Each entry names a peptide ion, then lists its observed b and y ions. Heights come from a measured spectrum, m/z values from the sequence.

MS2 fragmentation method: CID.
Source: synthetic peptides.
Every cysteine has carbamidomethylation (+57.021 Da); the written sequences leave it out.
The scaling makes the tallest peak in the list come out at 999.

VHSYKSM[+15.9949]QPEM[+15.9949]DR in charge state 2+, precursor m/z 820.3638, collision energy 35
237.135(375) [b2]
324.167(125) [b3]
437.181(250) [y3]
469.689(500) [y7++]
615.325(375) [b5]
663.277(999) [y5]
702.357(999) [b6]
770.830(874) [y12++]
791.335(250) [y6]
938.371(500) [y7]
977.451(999) [b8]
1025.403(749) [y8]
1153.498(375) [y9]
1316.561(125) [y10]
1403.593(624) [y11]
1465.609(500) [b12]

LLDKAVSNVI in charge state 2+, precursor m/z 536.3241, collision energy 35
227.175(100) [b2]
231.170(78) [y2]
342.202(33) [b3]
345.213(22) [y3]
421.243(222) [b8++]
432.245(278) [y4]
470.297(999) [b4]
479.782(133) [y9++]
541.334(33) [b5]
602.351(11) [y6]
640.403(566) [b6]
727.435(78) [b7]
730.446(22) [y7]
841.478(444) [b8]
845.473(222) [y8]
940.546(533) [b9]
958.557(22) [y9]

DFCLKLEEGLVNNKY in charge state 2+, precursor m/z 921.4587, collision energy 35
263.103(10) [b2]
310.176(60) [y2]
423.133(280) [b3]
424.219(100) [y3]
536.217(130) [b4]
538.262(250) [y4]
603.297(20) [b10++]
637.330(200) [y5]
652.831(30) [b11++]
653.854(40) [y11++]
664.312(60) [b5]
709.853(50) [b12++]
750.414(70) [y6]
766.874(40) [b13++]
777.396(280) [b6]
790.411(360) [y13++]
807.436(430) [y7]
830.922(150) [b14++]
863.945(999) [y14++]
906.439(260) [b7]
936.479(180) [y8]
1035.482(290) [b8]
1065.521(320) [y9]
1092.503(70) [b9]
1178.605(529) [y10]
1205.587(250) [b10]
1304.656(420) [b11]
1306.700(250) [y11]
1418.698(90) [b12]
1419.784(140) [y12]
1532.741(90) [b13]
1579.815(10) [y13]

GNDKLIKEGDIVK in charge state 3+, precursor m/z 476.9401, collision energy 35
147.113(110) [y1]
172.072(90) [b2]
246.181(120) [y2]
287.099(60) [b3]
321.184(20) [b6++]
359.265(280) [y3]
385.232(90) [b7++]
394.729(490) [y7++]
415.194(90) [b4]
449.753(260) [b8++]
451.271(190) [y8++]
507.813(270) [y9++]
528.278(250) [b5]
531.314(400) [y5]
535.777(380) [b10++]
571.861(549) [y10++]
592.320(130) [b11++]
629.374(539) [y11++]
641.362(999) [b6]
641.854(619) [b12++]
660.356(849) [y6]
686.396(10) [y12++]
769.457(100) [b7]
788.451(140) [y7]
898.499(10) [b8]
901.535(30) [y8]
1014.619(10) [y9]
1070.548(10) [b10]

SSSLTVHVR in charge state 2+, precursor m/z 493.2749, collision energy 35
175.119(230) [y1]
255.661(20) [y4++]
262.103(80) [b3]
274.187(200) [y2]
306.185(70) [y5++]
356.685(170) [b7++]
362.727(200) [y6++]
375.187(60) [b4]
406.219(929) [b8++]
411.246(599) [y3]
449.759(150) [y8++]
476.235(140) [b5]
510.315(539) [y4]
575.304(40) [b6]
611.362(999) [y5]
712.362(100) [b7]
724.446(230) [y6]
811.478(410) [y7]